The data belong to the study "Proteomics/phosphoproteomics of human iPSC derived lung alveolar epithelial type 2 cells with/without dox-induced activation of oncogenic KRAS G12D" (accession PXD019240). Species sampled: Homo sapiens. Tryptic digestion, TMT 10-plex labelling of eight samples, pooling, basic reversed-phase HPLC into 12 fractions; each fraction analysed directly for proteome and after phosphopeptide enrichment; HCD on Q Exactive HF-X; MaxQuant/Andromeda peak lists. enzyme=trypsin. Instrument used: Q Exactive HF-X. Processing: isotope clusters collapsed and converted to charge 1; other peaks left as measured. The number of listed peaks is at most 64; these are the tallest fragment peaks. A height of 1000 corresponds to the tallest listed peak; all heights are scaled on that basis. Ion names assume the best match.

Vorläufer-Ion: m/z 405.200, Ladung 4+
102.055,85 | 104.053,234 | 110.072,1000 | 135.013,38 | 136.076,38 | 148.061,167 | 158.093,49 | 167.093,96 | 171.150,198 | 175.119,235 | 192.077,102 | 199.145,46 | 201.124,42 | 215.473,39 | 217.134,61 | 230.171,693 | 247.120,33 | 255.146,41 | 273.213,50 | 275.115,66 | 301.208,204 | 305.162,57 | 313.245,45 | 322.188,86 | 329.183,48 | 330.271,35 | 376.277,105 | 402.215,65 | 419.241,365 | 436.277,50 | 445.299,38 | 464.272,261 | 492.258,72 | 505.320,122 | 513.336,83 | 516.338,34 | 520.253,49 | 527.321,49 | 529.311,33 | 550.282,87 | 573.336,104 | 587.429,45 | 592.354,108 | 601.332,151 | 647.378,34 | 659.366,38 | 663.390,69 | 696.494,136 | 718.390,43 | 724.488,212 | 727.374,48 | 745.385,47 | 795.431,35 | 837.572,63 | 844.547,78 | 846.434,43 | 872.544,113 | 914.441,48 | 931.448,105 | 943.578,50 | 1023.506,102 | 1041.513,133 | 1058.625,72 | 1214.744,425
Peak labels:
102.06	immonium E
104.05	immonium M
110.07	immonium H
136.08	immonium Y
158.09	y1-NH3
175.12	y1
230.17	whole tag
273.21	a1
301.21	b1
305.16	y2-NH3
322.19	y2
402.22	y3-NH3
419.24	y3
436.28	a2
464.27	b2
550.28	y4
573.34	a3
601.33	b3
727.37	b5-H2O
745.39	b5
931.45	b7
Plausible peptides:
#1 [TMT6plex]-AYHSGEGHMPFR 0.99
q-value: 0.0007; From protein: Rho guanine nucleotide exchange factor 12 (ARHGEF12, Q9NZN5); Neutral mass: 1616.771 Da; Residues the ladder does not order: S4-G5, E6-G7